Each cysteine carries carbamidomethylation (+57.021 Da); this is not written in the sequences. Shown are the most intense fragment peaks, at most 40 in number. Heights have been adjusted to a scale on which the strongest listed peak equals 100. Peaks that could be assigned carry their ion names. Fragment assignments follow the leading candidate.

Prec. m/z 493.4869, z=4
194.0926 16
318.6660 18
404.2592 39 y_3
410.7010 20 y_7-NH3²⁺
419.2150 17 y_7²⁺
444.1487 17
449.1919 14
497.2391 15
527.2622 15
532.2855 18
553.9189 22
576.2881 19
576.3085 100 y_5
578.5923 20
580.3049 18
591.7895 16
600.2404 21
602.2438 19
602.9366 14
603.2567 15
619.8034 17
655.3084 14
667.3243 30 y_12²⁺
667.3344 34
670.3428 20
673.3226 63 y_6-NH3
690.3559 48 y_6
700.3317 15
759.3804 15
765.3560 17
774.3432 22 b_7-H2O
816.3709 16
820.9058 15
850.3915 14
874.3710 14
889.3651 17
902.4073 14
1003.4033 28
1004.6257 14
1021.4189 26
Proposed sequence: IEEEHPGLDNFNGDTRK
Reliability: probable
Modifications: none
Elemental formula: C83H127N25O31
Monoisotopic mass: 1969.9130 Da
Bond coverage: 5 of 16
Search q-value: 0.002
Precursor neutral mass: 1969.918 Da
Order taken from the database: I1-H5, P6-N10, G13-D14, T15-K17

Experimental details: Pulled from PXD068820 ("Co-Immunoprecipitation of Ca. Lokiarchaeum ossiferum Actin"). The sample material stems from Candidatus Lokiarchaeum ossiferum. Sample details: material: formaldehyde-crosslinked cell lysate; treatment: IgG beads (control); extract: immunoprecipitation, on-bead digest. Cleaved with trypsin. The mass spectrometer used for acquisition was timsTOF HT.